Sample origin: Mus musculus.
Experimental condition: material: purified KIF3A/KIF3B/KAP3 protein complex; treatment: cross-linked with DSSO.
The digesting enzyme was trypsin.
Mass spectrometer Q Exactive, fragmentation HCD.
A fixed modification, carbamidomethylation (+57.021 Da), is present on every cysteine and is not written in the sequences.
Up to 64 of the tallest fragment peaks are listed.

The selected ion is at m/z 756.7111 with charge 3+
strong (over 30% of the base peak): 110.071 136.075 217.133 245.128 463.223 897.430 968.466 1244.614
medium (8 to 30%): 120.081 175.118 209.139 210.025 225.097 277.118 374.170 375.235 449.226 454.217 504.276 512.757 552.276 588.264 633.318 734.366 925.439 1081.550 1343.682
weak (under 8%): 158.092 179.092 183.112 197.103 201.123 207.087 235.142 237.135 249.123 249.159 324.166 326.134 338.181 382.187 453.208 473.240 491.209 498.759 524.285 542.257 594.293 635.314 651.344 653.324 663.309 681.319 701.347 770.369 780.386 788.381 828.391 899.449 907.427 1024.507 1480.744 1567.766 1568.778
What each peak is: 110.07 imm. H, 120.08 imm. F, 136.08 imm. Y, 158.09 y1-NH3+, 175.12 y1+, 183.11 int. LS-H2O, 197.10 int. SH-CO, 201.12 int. LS, 207.09 int. SH-H2O, 209.14 int. HV-CO, 217.13 a2+, 225.10 int. SH, 237.14 int. HV, 245.13 b2+, 249.12 int. FE-CO, 277.12 int. FE, 324.17 int. SHV, 338.18 int. LSH, 374.17 b3+, 375.24 y3+, 453.21 int. DLSH, 454.22 b8-H2O++, 463.22 b8++, 473.24 b4+, 491.21 int. FEVD, 504.28 y4+, 512.76 b9++, 588.26 b5+, 594.29 b10++, 633.32 y5+, 701.35 b6+, 734.37 y6+, 770.37 b7-H2O+, 788.38 b7+, 897.43 y7+, 907.43 b8-H2O+, 925.44 b8+, 968.47 y8+, 1024.51 b9+, 1081.55 y9+, 1244.61 y10+, 1343.68 y11+, 1480.74 y12+, 1567.77 y13+, 1568.78 y13+ isotope
Best match: PFEVDLSHVYLAYTEESLR - high, 99%
Modifications: none
Neutral mass: 2267.111 Da
Specificity: one end was not made by the enzyme
Order taken from the database: P1-F2, S17-L18